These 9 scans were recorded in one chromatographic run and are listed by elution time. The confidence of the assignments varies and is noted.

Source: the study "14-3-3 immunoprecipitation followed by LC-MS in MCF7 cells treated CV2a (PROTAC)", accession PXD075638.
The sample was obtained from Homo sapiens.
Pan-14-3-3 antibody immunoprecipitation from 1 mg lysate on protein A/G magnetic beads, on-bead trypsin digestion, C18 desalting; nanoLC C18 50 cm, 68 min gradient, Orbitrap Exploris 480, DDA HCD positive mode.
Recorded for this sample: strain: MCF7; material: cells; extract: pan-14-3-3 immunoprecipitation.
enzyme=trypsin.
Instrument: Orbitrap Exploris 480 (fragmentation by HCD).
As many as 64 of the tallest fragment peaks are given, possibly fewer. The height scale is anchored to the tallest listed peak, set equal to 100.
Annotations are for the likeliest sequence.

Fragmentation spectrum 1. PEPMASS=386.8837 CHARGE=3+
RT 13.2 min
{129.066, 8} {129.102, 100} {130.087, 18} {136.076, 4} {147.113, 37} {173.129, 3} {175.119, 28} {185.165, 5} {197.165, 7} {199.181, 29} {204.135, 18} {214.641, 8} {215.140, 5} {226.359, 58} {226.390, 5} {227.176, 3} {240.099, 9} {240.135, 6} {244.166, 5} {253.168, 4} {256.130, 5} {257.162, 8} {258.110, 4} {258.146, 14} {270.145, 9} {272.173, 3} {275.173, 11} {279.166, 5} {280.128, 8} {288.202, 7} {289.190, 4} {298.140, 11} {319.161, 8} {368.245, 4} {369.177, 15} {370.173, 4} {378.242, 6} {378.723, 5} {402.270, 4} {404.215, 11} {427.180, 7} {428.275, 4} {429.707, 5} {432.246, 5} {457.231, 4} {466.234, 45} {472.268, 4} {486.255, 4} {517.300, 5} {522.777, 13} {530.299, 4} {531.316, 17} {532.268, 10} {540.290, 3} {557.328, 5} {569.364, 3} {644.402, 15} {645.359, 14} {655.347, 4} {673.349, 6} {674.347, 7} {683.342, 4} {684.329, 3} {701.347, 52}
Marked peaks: 175.119: y1+ | 199.181: a2+ | 214.641: y3++ | 227.176: b2+ | 279.166: y4++ | 428.275: y3+ | 457.231: y8-H2O++ | 466.234: y8++ | 522.777: y9++ | 540.290: y4-NH3+
Sequence: LIGSTEEPRR as its M+1 isotope
Reliability: secure, 99%

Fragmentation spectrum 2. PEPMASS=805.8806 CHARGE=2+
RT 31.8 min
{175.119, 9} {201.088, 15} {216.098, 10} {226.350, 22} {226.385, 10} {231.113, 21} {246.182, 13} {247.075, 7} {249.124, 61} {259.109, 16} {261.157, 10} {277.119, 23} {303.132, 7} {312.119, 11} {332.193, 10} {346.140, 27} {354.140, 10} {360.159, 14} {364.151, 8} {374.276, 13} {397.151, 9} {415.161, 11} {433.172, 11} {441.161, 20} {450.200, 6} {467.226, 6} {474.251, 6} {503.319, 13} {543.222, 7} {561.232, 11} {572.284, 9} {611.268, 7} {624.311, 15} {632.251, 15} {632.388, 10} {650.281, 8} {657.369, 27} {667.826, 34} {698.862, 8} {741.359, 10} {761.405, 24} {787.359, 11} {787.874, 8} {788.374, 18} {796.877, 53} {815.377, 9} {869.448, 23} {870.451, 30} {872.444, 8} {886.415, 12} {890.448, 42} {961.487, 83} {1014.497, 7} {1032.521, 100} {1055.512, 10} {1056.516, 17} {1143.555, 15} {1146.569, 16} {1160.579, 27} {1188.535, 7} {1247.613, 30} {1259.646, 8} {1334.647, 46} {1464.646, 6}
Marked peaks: 201.088: int. AE | 216.098: int. SQ | 246.182: y2+ | 249.124: a2+ | 259.109: b2-H2O+ | 277.119: b2+ | 303.132: int. SSQ | 346.140: b3-H2O+ | 364.151: b3+ | 374.276: y3+ | 433.172: b4-H2O+ | 450.200: int. FSSQ | 503.319: y4+ | 561.232: b5-H2O+ | 572.284: y10-NH3++ | 624.311: y11++ | 650.281: b6+ | 667.826: y12++ | 741.359: y13++ | 761.405: y6+ | 796.877: prec-H2O++ | 872.444: y7-H2O+ | 890.448: y7+ | 961.487: y8+ | 1032.521: y9+ | 1143.555: y10-NH3+ | 1160.579: y10+ | 1247.613: y11+ | 1334.647: y12+ | 1464.646: b13+
Sequence: EFSSQAAEEEEKVK
Reliability: secure, 99%

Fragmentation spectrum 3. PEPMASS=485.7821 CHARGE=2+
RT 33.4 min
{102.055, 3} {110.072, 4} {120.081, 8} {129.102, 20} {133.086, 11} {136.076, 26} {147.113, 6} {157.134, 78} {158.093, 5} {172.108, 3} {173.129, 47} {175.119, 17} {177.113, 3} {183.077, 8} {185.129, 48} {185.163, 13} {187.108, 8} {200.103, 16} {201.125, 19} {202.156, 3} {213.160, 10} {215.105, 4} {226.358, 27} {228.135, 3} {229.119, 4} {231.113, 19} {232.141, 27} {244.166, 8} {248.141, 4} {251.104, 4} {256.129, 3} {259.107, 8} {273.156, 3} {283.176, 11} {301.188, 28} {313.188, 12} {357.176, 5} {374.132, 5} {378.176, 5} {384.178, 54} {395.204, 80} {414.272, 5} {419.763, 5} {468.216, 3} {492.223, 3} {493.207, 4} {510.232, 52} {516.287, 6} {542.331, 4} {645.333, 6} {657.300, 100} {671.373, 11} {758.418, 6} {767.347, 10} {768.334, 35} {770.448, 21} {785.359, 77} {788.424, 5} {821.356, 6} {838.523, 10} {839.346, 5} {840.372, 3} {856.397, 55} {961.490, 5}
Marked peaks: 102.055: immonium E | 129.102: y1-H2O+ | 147.113: y1+ | 173.129: a2+ | 187.108: y2-NH3+ | 201.125: b2+ | 283.176: y3-H2O+ | 301.188: y3+ | 414.272: y4+ | 542.331: y5+ | 671.373: y6+ | 770.448: y7+
Sequence: SLVEQLPGK
Reliability: probable, 90%

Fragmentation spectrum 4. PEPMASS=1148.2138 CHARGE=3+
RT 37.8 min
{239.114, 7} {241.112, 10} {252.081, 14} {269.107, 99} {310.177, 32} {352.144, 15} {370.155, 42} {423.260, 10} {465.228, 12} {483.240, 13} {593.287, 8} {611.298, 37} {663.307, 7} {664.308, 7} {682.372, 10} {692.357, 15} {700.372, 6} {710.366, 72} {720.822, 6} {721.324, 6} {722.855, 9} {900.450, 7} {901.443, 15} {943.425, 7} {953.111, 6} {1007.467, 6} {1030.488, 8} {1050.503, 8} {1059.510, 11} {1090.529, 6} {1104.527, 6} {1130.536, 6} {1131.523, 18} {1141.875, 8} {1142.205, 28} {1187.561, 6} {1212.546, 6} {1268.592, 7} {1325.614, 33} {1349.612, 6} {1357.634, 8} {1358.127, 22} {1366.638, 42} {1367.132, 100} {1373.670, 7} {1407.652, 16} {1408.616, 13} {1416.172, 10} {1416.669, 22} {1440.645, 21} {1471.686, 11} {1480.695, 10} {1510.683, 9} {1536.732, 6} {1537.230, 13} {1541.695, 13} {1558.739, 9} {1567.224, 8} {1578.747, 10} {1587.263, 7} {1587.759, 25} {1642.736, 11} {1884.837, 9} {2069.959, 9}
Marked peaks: 239.114: int. HT | 241.112: a2+ | 269.107: b2+ | 310.177: y2+ | 352.144: b3-H2O+ | 370.155: b3+ | 423.260: y3+ | 465.228: b4-H2O+ | 483.240: b4+ | 593.287: b5-H2O+ | 611.298: b5+ | 663.307: y11++ | 664.308: int. PENHSV | 682.372: a6+ | 692.357: b6-H2O+ | 700.372: y5+ | 710.366: b6+ | 720.822: y12++ | 721.324: y12++ isotope | 722.855: b13++ | 900.450: b16++ | 901.443: y7+ | 1030.488: y8+ | 1050.503: b9+ | 1131.523: y9+ | 1141.875: prec-H2O+++ | 1142.205: prec-NH3+++ | 1187.561: b10+ | 1268.592: y10+ | 1325.614: y11+ | 1357.634: y24-H2O++ | 1358.127: y24-NH3++ | 1366.638: y24++ | 1367.132: y24++ isotope | 1373.670: b12+ | 1407.652: y25-NH3++ | 1416.172: y25++ | 1416.669: y25++ isotope | 1440.645: y12+ | 1471.686: y26-NH3++ | 1536.732: y27++ | 1537.230: y27++ isotope | 1541.695: y13+ | 1578.747: y28-NH3++ | 1587.263: y28++ | 1587.759: y28++ isotope | 1642.736: y14+ | 1884.837: y16+
Sequence: MHTLQVPENHSVALNQTTN(+0.98)GHTESNNYIYK as its M+1 isotope
Reliability: probable, 90%

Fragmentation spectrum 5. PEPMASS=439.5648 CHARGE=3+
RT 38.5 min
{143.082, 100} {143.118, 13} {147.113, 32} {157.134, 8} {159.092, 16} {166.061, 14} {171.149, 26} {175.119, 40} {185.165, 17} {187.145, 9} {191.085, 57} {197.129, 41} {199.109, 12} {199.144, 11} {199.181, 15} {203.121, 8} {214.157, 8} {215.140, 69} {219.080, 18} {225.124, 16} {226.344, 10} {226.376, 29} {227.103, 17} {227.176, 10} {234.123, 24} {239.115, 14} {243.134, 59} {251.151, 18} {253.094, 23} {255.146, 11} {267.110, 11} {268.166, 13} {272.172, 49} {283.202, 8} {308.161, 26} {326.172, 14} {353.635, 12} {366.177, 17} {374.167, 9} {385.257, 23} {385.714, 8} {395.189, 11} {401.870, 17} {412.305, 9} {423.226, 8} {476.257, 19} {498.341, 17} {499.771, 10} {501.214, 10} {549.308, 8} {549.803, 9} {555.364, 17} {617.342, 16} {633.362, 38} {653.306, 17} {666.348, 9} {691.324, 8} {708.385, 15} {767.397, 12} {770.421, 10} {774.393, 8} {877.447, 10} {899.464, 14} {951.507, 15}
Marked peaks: 175.119: y1+ | 251.151: b2+ | 255.146: y2-NH3+ | 272.172: y2+ | 366.177: b3+ | 385.257: y3+ | 401.870: y11+++ | 476.257: y9++ | 498.341: y4+ | 555.364: y5+ | 951.507: y9+
Sequence: LHDPE(-18.01)GMGIIPR
Reliability: favoured, 75%

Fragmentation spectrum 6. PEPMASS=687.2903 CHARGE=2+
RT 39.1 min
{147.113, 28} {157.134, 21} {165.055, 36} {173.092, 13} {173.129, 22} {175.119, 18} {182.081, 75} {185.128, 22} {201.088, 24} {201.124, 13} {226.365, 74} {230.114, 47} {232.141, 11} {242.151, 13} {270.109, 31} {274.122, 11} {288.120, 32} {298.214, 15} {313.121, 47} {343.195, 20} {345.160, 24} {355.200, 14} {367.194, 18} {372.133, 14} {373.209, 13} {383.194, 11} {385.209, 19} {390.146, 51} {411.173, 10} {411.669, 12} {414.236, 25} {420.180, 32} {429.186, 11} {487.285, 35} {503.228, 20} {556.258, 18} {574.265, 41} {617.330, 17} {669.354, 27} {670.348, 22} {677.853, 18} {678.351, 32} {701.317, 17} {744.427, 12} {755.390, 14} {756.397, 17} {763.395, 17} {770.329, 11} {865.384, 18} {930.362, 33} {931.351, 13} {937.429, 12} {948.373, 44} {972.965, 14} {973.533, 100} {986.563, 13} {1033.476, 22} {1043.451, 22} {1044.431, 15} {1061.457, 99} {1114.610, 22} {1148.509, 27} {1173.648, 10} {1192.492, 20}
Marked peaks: 182.081: y1+ | 313.121: y2+ | 343.195: b3+ | 701.317: b6+ | 930.362: b8-H2O+ | 931.351: b8-NH3+ | 948.373: b8+ | 1043.451: b9-H2O+ | 1044.431: b9-NH3+ | 1061.457: b9+ | 1192.492: b10+
Sequence: KDVEDNC(+57.02)SLMY
Reliability: secure, 99%

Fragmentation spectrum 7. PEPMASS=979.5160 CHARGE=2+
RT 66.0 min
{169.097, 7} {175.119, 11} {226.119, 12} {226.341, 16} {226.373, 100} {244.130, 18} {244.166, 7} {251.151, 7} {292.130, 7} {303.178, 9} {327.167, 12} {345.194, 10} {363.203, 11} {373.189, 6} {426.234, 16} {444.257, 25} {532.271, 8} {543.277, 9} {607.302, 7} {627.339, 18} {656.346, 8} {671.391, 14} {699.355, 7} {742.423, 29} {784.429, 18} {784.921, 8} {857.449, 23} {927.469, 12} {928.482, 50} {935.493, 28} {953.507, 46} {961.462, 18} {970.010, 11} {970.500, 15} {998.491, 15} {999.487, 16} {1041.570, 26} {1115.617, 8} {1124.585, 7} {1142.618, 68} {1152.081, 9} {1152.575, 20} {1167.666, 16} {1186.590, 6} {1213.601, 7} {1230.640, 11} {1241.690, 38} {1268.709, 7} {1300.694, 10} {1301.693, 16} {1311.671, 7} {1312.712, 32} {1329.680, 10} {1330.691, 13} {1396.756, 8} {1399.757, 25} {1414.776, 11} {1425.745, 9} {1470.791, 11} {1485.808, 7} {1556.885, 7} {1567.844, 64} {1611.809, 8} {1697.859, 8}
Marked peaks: 169.097: int. PA | 175.119: y1+ | 226.119: b3-H2O+ | 244.130: b3+ | 292.130: int. GSF | 327.167: int. PASA | 373.189: b4-H2O+ | 426.234: int. PASAV | 444.257: y4+ | 671.391: y7+ | 699.355: b8-H2O+ | 742.423: y8+ | 784.429: y17++ | 857.449: y9+ | 928.482: y10+ | 1041.570: y11+ | 1142.618: y12+ | 1241.690: y13+ | 1312.712: y14+ | 1399.757: y15+ | 1470.791: y16+ | 1567.844: y17+
Sequence: VGSFPASAVTLADAGGLPATR
Reliability: secure, 99%

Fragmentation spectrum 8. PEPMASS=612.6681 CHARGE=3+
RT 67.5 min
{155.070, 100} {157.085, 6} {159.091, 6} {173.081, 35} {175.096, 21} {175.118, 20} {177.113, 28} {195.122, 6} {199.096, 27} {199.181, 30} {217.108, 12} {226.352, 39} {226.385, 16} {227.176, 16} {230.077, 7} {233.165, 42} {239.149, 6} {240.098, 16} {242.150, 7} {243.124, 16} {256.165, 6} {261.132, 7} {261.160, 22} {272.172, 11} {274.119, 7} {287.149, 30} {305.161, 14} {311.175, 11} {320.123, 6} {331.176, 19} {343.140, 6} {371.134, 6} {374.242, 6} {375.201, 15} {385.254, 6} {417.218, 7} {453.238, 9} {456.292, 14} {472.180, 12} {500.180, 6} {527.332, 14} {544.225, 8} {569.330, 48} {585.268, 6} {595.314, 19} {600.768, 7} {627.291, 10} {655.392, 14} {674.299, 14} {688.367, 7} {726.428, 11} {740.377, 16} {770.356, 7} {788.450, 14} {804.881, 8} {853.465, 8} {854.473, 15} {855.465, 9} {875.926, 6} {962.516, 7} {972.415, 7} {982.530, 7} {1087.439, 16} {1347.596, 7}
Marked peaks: 175.118: y1+ | 272.172: y2+ | 385.254: y3+ | 456.292: y4+ | 527.332: y5+ | 627.291: b5+ | 655.392: y6+ | 726.428: y7+ | 740.377: b6+ | 853.465: b7+ | 854.473: y8+ | 982.530: y9+
Sequence: LPC(+57.02)QQLLQQAQAAIPR as its M+1 isotope
Reliability: probable, 85%
Alternative assignments: LPC(+57.02)QQLLQQ(+0.98)AQAAIPR - outside chance, 5%; LPC(+57.02)QQLLQ(+0.98)QAQAAIPR - outside chance, 5%
The 1 Da shift has two readings: isotope or deamidation.

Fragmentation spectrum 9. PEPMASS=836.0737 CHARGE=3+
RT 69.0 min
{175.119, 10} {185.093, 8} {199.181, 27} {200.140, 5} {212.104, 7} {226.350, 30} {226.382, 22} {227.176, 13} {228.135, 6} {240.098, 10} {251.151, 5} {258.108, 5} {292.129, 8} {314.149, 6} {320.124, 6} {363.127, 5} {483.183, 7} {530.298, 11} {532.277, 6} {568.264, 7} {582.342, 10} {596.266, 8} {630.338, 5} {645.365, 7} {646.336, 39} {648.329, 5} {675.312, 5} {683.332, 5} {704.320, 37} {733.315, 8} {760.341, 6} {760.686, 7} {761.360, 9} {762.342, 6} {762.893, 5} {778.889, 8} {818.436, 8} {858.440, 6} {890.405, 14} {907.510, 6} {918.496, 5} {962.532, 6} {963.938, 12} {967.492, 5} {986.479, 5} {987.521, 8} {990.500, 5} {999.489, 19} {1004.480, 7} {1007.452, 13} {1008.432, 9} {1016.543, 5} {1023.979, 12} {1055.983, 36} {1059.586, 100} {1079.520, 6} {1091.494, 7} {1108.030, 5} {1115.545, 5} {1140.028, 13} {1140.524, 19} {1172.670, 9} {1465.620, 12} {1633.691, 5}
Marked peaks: 175.119: y1+ | 199.181: a2+ | 212.104: int. PGG | 227.176: b2+ | 532.277: int. PSFSL | 582.342: y6-CH4SO+ | 646.336: y6+ | 675.312: y12++ | 761.360: y7+ | 890.405: y16++ | 963.938: y17++ | 986.479: y9-H2O+ | 1004.480: y9+ | 1007.452: y18++ | 1023.979: y19-CH4SO++ | 1055.983: y19++ | 1091.494: y20++ | 1108.030: y21-CH4SO++ | 1140.028: y21++ | 1140.524: y21++ isotope
Sequence: LLPAPSFSLDDMDVDKDPGGM(+15.99)LR as its M+1 isotope
Reliability: favoured, 70%
Alternative assignments: LLPAPSFSLDDMDVDKDP(+15.99)GGMLR as its M+1 isotope - outside chance, 30%
The peaks do not settle the modification site.